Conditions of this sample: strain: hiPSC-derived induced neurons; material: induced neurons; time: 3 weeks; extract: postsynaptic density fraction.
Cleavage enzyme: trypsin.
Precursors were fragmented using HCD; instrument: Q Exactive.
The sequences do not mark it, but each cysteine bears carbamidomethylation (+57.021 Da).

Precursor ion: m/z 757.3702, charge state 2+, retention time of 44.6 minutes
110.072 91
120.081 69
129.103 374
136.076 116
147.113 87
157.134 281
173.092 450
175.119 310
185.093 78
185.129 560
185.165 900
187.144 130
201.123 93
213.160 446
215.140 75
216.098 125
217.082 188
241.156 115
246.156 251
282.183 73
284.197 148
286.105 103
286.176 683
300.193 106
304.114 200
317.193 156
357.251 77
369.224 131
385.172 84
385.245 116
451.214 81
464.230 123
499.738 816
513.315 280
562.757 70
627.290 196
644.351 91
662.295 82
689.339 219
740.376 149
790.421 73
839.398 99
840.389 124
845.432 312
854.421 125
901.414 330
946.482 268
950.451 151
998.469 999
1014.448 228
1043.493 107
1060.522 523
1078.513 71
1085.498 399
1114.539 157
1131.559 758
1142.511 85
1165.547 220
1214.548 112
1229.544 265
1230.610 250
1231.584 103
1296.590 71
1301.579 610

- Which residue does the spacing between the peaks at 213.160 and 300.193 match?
  The step is 87.033; serine (S) has residue mass 87.032 and matches it.

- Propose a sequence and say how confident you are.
  1. VISESPPDQWEAR: very high, 99%

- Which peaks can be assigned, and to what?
  175.119 [y1] | 185.165 [a2] | 213.160 [b2] | 246.156 [y2] | 282.183 [b3-H2O] | 286.105 [int SES-H2O] | 300.193 [b3] | 304.114 [int SES] | 451.214 [y7++] | 499.738 [y8++] | 689.339 [y5] | 901.414 [y7] | 998.469 [y8] | 1085.498 [y9] | 1214.548 [y10] | 1301.579 [y11]